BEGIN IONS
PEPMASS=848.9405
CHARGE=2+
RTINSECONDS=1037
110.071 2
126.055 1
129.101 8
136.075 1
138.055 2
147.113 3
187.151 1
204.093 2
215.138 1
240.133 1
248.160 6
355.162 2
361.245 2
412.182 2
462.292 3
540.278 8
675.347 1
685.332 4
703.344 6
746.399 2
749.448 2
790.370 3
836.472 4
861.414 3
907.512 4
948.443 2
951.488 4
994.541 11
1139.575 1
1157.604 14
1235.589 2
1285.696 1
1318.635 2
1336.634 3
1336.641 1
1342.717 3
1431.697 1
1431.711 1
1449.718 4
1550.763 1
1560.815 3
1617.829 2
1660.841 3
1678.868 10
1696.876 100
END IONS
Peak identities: 129.101 -> y1-H2O, 136.075 -> Imm-Y, 147.113 -> y1, 215.138 -> LT internal, 240.133 -> b2, 248.160 -> y2, 355.162 -> b3, 361.245 -> y3, 412.182 -> b4, 462.292 -> y4, 540.278 -> b5, 675.347 -> a6, 685.332 -> b6-H2O, 703.344 -> b6, 749.448 -> y7, 790.370 -> b7, 836.472 -> y8, 861.414 -> b8, 907.512 -> y9, 948.443 -> b9, 994.541 -> y10, 1157.604 -> y11, 1235.589 -> b12, 1285.696 -> y12, 1318.635 -> b13-H2O, 1336.641 -> b13, 1342.717 -> y13, 1431.711 -> b14-H2O, 1449.718 -> b14, 1550.763 -> b15, 1696.876 -> parent
Possible sequences:
1) [Gln->pyro-Glu]-QKDGKYSASSSLTLTK [99%]
Modified residues: cyclisation to pyroglutamate on the N-terminus
Error: -0.9 ppm
Intensity explained: 85%
Bond coverage: 12 of 15
From protein: Ig kappa chain C region, A allele (EOD39_18197, A0A444V1B7)
Protein positions: 56-71
Observed mass: 1695.866 Da
Stretches of unproven order: Q1-K2, S10-L12

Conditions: The sample derives from Acipenser baerii. Seminal plasma by double centrifugation, 3 kDa concentration; TCEP reduction, MMTS alkylation, trypsin digestion, HLB desalting; Evosep One with C18 column, Orbitrap Exploris 480 DDA HCD, four MS1 ranges (350-600, 600-800, 800-1400, 350-1400 m/z). Sample details: material: seminal plasma; treatment: LH-RH injection. Protease used: trypsin. MS/MS acquired on Orbitrap Exploris 480.